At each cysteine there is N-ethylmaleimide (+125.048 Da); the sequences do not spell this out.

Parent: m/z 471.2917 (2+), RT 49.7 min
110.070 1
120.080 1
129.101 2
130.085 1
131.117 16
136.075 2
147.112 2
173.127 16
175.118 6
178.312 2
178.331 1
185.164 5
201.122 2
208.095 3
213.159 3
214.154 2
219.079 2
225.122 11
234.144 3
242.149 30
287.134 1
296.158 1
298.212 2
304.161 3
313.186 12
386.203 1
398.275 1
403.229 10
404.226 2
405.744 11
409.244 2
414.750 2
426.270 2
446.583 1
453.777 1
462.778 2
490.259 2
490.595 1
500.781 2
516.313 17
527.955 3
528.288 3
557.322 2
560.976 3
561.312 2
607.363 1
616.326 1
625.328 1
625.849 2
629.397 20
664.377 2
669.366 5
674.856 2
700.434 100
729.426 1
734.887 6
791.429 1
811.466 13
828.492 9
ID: LQALLVER [99%]
Modified residues: none
Formula: C42H76N12O12
Calculated mass: 940.5706 Da
Precursor error: -1.8 ppm
Backbone bonds with an ion: 7 of 7
Stretches of unproven order: none
Fragment assignments: 175.118 y1, 304.161 y2, 403.229 y3, 516.313 y4, 629.397 y5, 700.434 y6, 828.492 y7, 414.750 y7(2+), 242.149 b2, 313.186 b3, 426.270 b4, 287.134 y2-17, 386.203 y3-17, 811.466 y7-17, 405.744 y7-18(2+), 225.122 b2-17, 296.158 b3-17, 409.244 b4-17, 214.154 a2, 398.275 a4, 462.778 precursor-17(2+), 185.164 internal-LV-28, 213.159 internal-LV, 298.212 internal-ALL

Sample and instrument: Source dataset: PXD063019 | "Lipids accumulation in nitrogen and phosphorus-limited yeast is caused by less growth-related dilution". The study covers Yarrowia lipolytica and Rhodotorula toruloides. The sample: strain: IFO0880; material: cells; method: label-free data-dependent acquisition, Orbitrap Fusion Lumos. Cleaved with trypsin. Peptide fragmentation: HCD.